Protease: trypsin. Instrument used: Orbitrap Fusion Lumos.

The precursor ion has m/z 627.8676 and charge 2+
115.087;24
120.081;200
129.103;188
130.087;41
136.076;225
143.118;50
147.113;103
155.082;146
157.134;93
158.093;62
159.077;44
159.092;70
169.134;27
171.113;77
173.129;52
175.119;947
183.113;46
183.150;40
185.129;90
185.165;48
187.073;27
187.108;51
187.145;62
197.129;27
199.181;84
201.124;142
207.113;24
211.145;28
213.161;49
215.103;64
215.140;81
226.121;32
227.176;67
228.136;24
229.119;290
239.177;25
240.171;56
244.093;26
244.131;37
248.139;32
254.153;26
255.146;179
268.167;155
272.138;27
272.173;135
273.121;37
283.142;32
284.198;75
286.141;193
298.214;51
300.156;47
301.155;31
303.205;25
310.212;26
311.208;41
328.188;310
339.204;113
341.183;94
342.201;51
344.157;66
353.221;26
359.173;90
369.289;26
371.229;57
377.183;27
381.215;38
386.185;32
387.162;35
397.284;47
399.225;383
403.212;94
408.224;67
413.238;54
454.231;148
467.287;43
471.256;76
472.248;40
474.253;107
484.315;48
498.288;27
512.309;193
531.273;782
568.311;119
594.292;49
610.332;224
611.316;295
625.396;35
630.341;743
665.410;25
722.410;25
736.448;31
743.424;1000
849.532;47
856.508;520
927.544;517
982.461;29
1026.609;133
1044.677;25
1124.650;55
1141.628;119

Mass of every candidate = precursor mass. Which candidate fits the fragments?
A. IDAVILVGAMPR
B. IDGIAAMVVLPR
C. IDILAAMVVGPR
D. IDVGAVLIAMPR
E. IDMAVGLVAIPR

Select A (IDAVILVGAMPR). Compare the matched b and y ions: 14 for A, 9 for B, 6 for C, 9 for D and 5 for E.

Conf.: 99%
Interpreted peaks: y1 (175.119) | y2 (272.173) | y3 (403.212) | y4 (474.253) | y5 (531.273) | y6 (630.341) | y7 (743.424) | y8 (856.508) | y10 (1026.609) | b2 (229.119) | b3 (300.156) | b4 (399.225) | b5 (512.309) | b6 (625.396) | y1-NH3 (158.093) | y2-NH3 (255.146) | y3-NH3 (386.185) | b4-H2O (381.215) | a2 (201.124) | a4 (371.229) | a5 (484.315) | int AV-CO (143.118) | int DA-CO (159.077) | int AV (171.113) | int VI-CO (185.165) | int DA (187.073) | int IL-CO (199.181) | int VI (213.161) | int IL (227.176) | int VGA (228.136) | int AVI (284.198) | int DAV (286.141) | int VGAM (359.173) | int AVIL (397.284)